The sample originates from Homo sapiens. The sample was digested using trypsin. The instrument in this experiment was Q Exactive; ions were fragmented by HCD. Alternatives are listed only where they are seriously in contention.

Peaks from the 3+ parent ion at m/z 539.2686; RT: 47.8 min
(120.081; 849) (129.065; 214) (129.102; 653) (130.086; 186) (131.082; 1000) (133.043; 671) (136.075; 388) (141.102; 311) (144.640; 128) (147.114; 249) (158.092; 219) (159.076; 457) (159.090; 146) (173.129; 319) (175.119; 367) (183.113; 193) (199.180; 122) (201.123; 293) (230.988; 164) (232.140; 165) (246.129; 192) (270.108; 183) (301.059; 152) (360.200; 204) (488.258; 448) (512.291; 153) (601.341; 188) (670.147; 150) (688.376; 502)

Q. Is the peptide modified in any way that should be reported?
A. Yes. The peptide carries the following: carbamidomethylation on C7.

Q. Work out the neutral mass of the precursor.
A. Computed: 1614.784 Da. Method: (m/z − 1.00728) × 3.

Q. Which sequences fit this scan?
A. {"ASPDGLC(cam)QVSLQQGR": 0.99}

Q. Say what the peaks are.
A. 131.082: a2; 133.043: immonium C(cam); 158.092: y1-NH3; 159.076: b2; 175.119: y1; 232.140: y2; 270.108: internal PDG; 360.200: y3; 488.258: y4; 601.341: y5; 688.376: y6